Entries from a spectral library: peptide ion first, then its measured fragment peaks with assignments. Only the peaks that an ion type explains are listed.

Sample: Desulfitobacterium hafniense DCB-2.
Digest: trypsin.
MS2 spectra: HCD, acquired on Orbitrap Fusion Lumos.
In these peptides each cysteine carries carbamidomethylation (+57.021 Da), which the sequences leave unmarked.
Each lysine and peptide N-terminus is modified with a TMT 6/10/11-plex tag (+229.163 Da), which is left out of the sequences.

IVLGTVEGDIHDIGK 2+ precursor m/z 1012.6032
110.072,23.8 [imm(H)]
230.172,100.0 [whole tag]
253.095,5.4 [int HD]
315.262,25.0 [a1]
343.257,37.1 [b1]
376.279,26.4 [y1]
433.301,16.9 [y2]
442.327,35.1 [b2]
546.386,21.2 [y3]
555.412,11.2 [b3]
612.433,7.2 [b4]
643.402,5.1 [y4-H2O]
661.413,12.1 [y4]
713.483,12.6 [b5]
798.474,9.2 [y5]
911.556,8.9 [y6]
1113.644,14.8 [b9]
1114.646,15.9 [b9 isotope]
Est. probability: 0.95

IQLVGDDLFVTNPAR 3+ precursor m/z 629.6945
120.082,82.4 [imm(F)]
141.104,4.8 [int PA-CO]
158.094,5.3 [y1-NH3]
169.099,8.5 [int PA]
173.058,10.5 [int GD]
175.121,34.4 [y1]
201.126,8.9 [int VT]
212.105,5.1 [int NP]
216.100,9.8 [int TN]
219.152,17.7 [int FV-CO]
229.132,6.7 [y4++]
230.173,21.3 [whole tag]
247.147,6.9 [int FV]
288.086,18.4 [int GDD]
315.263,12.8 [a1]
326.186,52.1 [y3-NH3]
343.213,36.6 [y3]
343.258,30.7 [b1]
387.156,8.4 [int VGDD]
440.230,14.1 [y4-NH3]
443.324,5.2 [a2]
457.257,26.9 [y4]
471.319,93.7 [b2]
556.409,17.7 [a3]
558.306,91.3 [y5]
584.404,100.0 [b3]
655.479,4.8 [a4]
657.376,75.1 [y6]
683.474,44.1 [b4]
740.496,7.3 [b5]
804.445,53.6 [y7]
855.524,12.8 [b6]
917.531,5.2 [y8]
970.552,98.3 [b7]
1083.637,17.7 [b8]
Est. probability: 0.99

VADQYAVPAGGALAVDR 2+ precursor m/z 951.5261
158.094,8.9 [y1-NH3]
175.120,72.8 [y1]
226.120,11.1 [int PAG]
230.172,100.0 [whole tag]
273.121,10.3 [y2-NH3]
283.142,18.3 [int PAGG]
301.246,38.0 [a1]
329.241,37.4 [b1]
354.180,38.0 [int PAGGA]
400.279,23.0 [b2]
460.255,7.4 [y4]
467.265,23.1 [int PAGGAL]
515.307,92.4 [b3]
615.371,14.0 [a4]
643.366,54.8 [b4]
778.435,22.3 [a5]
806.430,47.4 [b5]
849.472,10.3 [a6]
877.468,88.9 [b6]
909.483,15.8 [y10-NH3]
926.511,88.1 [y10]
948.541,10.1 [a7]
976.536,54.2 [b7]
1025.579,22.1 [y11]
1096.617,26.0 [y12]
1259.680,19.3 [y13]
1370.714,18.8 [y14-NH3]
1387.738,43.3 [y14]
1502.767,9.9 [y15]
1573.804,17.7 [y16]
Est. probability: 0.99